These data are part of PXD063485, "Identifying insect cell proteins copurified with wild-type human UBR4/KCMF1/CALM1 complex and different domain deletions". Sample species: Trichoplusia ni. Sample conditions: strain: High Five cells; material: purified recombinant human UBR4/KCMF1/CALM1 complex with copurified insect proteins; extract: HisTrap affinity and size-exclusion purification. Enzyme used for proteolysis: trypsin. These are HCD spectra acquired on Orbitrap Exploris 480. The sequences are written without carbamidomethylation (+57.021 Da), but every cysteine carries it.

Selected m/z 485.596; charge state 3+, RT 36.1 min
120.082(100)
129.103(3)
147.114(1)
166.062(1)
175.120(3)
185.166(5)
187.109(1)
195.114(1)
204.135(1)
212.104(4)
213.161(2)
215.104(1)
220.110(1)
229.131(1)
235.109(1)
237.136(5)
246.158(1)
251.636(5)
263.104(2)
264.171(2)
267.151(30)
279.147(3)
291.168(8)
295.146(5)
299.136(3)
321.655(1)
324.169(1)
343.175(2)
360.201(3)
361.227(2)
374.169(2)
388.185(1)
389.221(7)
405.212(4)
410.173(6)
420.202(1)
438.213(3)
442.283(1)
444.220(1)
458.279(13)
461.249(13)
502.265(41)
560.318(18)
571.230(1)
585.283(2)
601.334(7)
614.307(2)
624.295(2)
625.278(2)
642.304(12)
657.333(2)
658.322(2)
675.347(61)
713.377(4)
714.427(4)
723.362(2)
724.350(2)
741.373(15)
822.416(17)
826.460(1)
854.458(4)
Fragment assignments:
y1+	147.114
y2+	204.135
y3+	291.168
y4+	405.212
y5+	502.265
y5++	251.636
y6+	601.334
b2+	237.136
b3+	324.169
b4+	438.213
b5+	585.283
b6+	642.304
b6++	321.655
b7+	741.373
b8+	854.458
y1-H2O+	129.103
y2-NH3+	187.109
y4-NH3+	388.185
b4-H2O+	420.202
b6-H2O+	624.295
b6-NH3+	625.278
b7-H2O+	723.362
b7-NH3+	724.350
a6+	614.307
a7+	713.377
a8+	826.460
int(VL-CO)	185.166
int(PN)	212.104
int(VL)	213.161
int(PNS)	299.136
Imm-F	120.082
Peptide call: VHSNFGVLVPNSGK
Probability correct: 0.99
Competing matches: none
Mods: none | Molecular formula: C65H103N19O19 | Monoisotopic mass: 1453.7678 Da | Explained intensity: 54% | Bond coverage: 12 of 13 | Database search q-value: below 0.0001 | Protein's organism: Trichoplusia ni | Neutral mass: 1453.766 Da | Residues whose order the peaks leave open: V1-H2